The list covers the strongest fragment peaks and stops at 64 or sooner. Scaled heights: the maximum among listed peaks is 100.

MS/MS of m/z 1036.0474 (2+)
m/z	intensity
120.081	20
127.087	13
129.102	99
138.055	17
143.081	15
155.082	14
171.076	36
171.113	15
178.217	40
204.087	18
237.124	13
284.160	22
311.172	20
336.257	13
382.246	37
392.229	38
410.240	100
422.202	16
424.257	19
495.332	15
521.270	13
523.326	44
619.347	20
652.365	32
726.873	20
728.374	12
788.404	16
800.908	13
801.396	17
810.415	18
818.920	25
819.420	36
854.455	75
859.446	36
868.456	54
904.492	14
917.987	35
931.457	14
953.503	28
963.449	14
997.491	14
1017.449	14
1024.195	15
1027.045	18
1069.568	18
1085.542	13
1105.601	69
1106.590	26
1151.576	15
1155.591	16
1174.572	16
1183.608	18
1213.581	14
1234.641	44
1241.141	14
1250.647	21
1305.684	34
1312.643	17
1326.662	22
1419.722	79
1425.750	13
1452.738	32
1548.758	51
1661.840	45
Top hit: (pyro)-QAKVLENAEGARTTPSVVAF (near certain)
Organism: Homo sapiens
Neutral mass: 2070.080 Da
Order taken from the database: Q1-K3, G10-R12, P15-S16
Interpreted peaks:
120.081	20	immonium F
127.087	13	?
129.102	99	?
138.055	17	?
143.081	15	?
155.082	14	a2
171.076	36	?
171.113	15	internal-VA
178.217	40	?
204.087	18	?
237.124	13	y2
284.160	22	internal-PSV
311.172	20	b3
336.257	13	?
382.246	37	a4
392.229	38	b4-H2O
410.240	100	b4
422.202	16	?
424.257	19	?
495.332	15	a5
521.270	13	?
523.326	44	b5
619.347	20	y6
652.365	32	b6
726.873	20	b14 2+
728.374	12	?
788.404	16	?
800.908	13	?
801.396	17	?
810.415	18	b16-NH3 2+
818.920	25	b16 2+
819.420	36	b16 2+ M+1
854.455	75	?
859.446	36	b17-H2O 2+
868.456	54	b17 2+
904.492	14	?
917.987	35	b18 2+
931.457	14	?
953.503	28	b19 2+
963.449	14	?
997.491	14	?
1017.449	14	?
1024.195	15	?
1027.045	18	prec-H2O 2+
1069.568	18	?
1085.542	13	?
1105.601	69	y11
1106.590	26	?
1151.576	15	?
1155.591	16	?
1174.572	16	?
1183.608	18	?
1213.581	14	?
1234.641	44	y12
1241.141	14	?
1250.647	21	b12
1305.684	34	y13
1312.643	17	?
1326.662	22	?
1419.722	79	y14
1425.750	13	?
1452.738	32	b14
1548.758	51	y15
1661.840	45	y16

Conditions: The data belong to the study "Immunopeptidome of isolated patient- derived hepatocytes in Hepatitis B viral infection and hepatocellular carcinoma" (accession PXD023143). The biological source of the sample is Homo sapiens. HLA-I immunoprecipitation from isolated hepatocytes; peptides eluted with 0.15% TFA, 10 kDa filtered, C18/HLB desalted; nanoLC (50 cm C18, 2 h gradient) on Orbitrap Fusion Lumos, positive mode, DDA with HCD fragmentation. Experimental condition: extract: HLA-I bound peptides (immunoprecipitation). Proteolytic digestion was not part of the sample preparation. Which instrument and fragmentation? Orbitrap Fusion Lumos and HCD.